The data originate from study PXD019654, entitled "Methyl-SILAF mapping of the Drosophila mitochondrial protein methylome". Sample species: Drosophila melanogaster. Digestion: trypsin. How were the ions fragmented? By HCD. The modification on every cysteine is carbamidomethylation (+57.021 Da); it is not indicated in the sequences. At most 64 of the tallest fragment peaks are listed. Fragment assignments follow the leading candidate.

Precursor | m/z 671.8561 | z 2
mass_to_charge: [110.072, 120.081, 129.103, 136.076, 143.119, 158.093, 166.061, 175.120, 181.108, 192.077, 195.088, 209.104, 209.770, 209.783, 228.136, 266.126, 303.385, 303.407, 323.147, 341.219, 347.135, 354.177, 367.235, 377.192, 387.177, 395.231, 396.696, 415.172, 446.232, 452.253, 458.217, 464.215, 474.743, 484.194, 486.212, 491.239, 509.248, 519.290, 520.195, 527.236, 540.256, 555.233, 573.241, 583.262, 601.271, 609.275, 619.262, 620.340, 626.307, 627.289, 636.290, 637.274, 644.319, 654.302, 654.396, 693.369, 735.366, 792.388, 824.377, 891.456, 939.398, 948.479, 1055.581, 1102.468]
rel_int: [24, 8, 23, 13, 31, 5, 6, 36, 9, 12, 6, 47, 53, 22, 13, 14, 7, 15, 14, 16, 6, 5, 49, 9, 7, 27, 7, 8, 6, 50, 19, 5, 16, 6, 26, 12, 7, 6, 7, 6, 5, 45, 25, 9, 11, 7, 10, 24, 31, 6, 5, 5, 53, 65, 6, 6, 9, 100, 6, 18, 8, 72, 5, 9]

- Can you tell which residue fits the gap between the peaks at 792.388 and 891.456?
  Observed 99.068, residue mass 99.068, matched to valine (V).

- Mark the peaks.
    175.120 y(1)
  519.290 y(4)
  620.340 y(5)
  735.366 y(6)
  792.388 y(7)
  396.696 y(7) 2+
  891.456 y(8)
  446.232 y(8) 2+
  948.479 y(9)
  474.743 y(9) 2+
  395.231 b(4)
  452.253 b(5)
  158.093 y(1)-NH3
  367.235 a(4)
  228.136 internal GIG
  341.219 internal LGIG

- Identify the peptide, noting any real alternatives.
  [Gln->pyro-Glu]-QLGIGVGDTTKDR
Assignment confidence: 99%

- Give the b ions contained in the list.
  b4 and b5.

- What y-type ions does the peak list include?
  y1, y4, y5, y6, y7, y8 and y9.

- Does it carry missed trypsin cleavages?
  The missed-cleavage count is 1, with no cut after K11.

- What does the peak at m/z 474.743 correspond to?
  m/z 474.743, ion y(9) 2+, the last 9 residues (GVGDTTKDR), charge 2+.